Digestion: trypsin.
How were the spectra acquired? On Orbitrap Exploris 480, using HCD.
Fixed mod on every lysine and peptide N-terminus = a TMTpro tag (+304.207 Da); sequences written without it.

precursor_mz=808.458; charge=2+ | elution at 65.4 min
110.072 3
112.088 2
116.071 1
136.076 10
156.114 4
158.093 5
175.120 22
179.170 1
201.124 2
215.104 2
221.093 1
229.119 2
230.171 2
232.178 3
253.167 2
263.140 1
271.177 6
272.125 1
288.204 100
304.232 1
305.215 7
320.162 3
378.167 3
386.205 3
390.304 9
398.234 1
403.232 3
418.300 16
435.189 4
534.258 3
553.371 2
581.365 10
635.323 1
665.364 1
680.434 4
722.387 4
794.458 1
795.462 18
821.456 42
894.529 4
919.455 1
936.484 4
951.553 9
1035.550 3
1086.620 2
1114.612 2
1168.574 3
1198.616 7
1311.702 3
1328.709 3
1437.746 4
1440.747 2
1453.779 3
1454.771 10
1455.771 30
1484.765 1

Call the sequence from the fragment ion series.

The precursor ion (m/z 808.458, charge 2+) has a neutral mass of 1614.901 Da.

y ions read from the C-terminal end; the starting point is water plus a proton (19.018):
y1 175.120: +156.102 = R
y2 288.204: +113.084 = L/I
y3 403.232: +115.028 = D
y5 665.364: +262.132 = a gap consistent with V + Y
y6 722.387: +57.023 = G
y7 821.456: +99.069 = V
y8 936.484: +115.028 = D
y9 1035.550: +99.066 = V
y10 1198.616: +163.066 = Y
Gap from the last y ion to MH+: 417.29 = L/I with the terminal +304.21

b-ion series, N-terminus onward, starting at 1.007 (a proton):
b1 418.300: +417.293 = L/I with the terminal +304.21
b2 581.365: +163.065 = Y
b3 680.434: +99.069 = V
b4 795.462: +115.028 = D
b5 894.529: +99.067 = V
b6 951.553: +57.024 = G
b7 1114.612: +163.059 = Y
b9 1328.709: +214.097 = a gap consistent with D + V
Subtracting water and the last b ion from MH+: 269.19 = a gap consistent with L/I + R

Between the cleavages of b 1114.612 and y 403.232, by the precursor mass: 99.07 = V

The peptide in the match is LYVDVGYVDLR, at 1614.894 Da by calculation. These steps cannot tell L from I.

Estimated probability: 99%
Labelled peaks: imm R-NH3 at 112.09, imm Y at 136.08, y1-NH3+ at 158.09, y1+ at 175.12, int(DL-CO) at 201.12, int(VD) at 215.10, int(GY) at 221.09, int(DL) at 229.12, int(YV) at 263.14, y2-NH3+ at 271.18, int(DVG) at 272.13, y2+ at 288.20, whole tag at 305.22, int(VGY) at 320.16, int(YVD) at 378.17, y3-NH3+ at 386.21, a1+ at 390.30, y3+ at 403.23, b1+ at 418.30, int(DVGY) at 435.19, a2+ at 553.37, b2+ at 581.37, y5+ at 665.36, b3+ at 680.43, y6+ at 722.39, b4+ at 795.46, y7+ at 821.46, b5+ at 894.53, y8-NH3+ at 919.46, y8+ at 936.48, b6+ at 951.55, y9+ at 1035.55, a7+ at 1086.62, b7+ at 1114.61, y10+ at 1198.62, b9+ at 1328.71